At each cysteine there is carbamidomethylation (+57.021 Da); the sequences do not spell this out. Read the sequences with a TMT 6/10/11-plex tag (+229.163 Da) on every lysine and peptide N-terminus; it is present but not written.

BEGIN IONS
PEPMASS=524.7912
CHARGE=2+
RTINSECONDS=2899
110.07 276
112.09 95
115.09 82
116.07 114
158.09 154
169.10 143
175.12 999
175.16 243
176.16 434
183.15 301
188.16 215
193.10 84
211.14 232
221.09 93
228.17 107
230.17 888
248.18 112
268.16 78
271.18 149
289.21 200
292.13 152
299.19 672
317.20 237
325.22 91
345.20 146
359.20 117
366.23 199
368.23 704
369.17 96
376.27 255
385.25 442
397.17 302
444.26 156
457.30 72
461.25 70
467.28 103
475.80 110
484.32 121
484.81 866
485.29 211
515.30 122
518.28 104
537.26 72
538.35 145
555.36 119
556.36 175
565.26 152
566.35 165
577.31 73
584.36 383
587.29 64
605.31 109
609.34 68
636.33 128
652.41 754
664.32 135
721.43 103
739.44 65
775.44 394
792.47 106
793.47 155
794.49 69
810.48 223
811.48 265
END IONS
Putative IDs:
1. S[+79.9663]PAVPLR (likely)
Peak assignments: 175.12: y1, 385.25: y3, 484.32: y4, 555.36: y5, 652.41: y6, 397.17: b1, 565.26: b3, 664.32: b4, 158.09: y1-17, 271.18: y2-17, 368.23: y3-17, 467.28: b3-98, 566.35: b4-98, 369.17: a1, 537.26: a3, 636.33: a4, 475.80: p-98^2, 268.16: int. PAV, 112.09: imm. R-17, 230.17: cleaved tag

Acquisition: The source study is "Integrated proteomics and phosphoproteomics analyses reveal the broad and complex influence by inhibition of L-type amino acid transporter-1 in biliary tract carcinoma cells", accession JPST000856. The sample analysed here came from Homo sapiens. Experimental condition: strain: KKU-100; material: biliary tract cancer cells; extract: IMAC phosphopeptide enrichment. Protease: trypsin. Run on Q Exactive.